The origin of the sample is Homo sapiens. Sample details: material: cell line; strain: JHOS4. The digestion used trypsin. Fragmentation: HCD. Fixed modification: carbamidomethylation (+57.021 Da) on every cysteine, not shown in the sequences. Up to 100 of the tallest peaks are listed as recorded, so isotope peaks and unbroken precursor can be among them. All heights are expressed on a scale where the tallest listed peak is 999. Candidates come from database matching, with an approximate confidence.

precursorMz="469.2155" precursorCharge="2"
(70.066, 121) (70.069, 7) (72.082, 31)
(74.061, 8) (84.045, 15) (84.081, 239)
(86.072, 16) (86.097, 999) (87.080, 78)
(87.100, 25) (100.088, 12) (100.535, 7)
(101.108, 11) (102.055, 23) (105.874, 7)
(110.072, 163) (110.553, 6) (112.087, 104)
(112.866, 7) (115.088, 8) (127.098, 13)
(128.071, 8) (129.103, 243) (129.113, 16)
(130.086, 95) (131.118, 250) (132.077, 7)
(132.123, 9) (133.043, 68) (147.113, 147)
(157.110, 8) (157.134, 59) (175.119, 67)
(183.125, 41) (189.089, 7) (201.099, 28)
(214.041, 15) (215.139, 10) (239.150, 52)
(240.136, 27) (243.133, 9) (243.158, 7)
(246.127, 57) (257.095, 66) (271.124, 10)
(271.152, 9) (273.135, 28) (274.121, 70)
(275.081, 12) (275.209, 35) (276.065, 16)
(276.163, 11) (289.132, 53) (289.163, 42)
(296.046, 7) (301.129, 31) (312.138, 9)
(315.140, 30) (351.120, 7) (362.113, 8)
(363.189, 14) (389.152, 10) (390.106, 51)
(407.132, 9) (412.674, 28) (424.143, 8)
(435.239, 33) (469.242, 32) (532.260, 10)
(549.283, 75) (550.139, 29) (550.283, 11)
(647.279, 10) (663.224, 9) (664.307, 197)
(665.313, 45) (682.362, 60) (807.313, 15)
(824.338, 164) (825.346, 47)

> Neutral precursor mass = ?
Computed: 936.416 Da. Method: (m/z − 1.00728) × 2.

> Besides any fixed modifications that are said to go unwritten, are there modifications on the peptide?
No, nothing to report.

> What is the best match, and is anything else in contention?
LCDNCKK
Estimated confidence: 0.99

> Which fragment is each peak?
86.097 is imm L/I, 129.103 is y1-H2O+, 84.081 is imm K-NH3, 664.307 is y5+, 824.338 is y6+, 147.113 is y1+, 130.086 is y1-NH3+, 549.283 is y4+, 274.121 is b2+, 133.043 is imm C(cam), 246.127 is a2+, 289.132 is CK internal, 390.106 is CDN internal, 825.346 is y6+ M+1, 665.313 is y5+ M+1, 275.209 is y2+, 435.239 is y3+, 550.139 is CDNC internal, 412.674 is y6++, 87.100 is imm L/I M+1, 276.065 is CD internal, 807.313 is y6-NH3+, 275.081 is NC internal, 550.283 is y4+ M+1, 101.108 is imm K, 532.260 is y4-NH3+, 647.279 is y5-NH3+, 389.152 is b3+, 663.224 is b5+

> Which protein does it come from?
TRAF-type zinc finger domain-containing protein 1 (TRAFD1, O14545), residues 12 to 18.

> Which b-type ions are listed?
b2, b3 and b5.

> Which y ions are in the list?
y1, y2, y3, y4, y5 and y6.

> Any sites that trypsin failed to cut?
1 (after K6).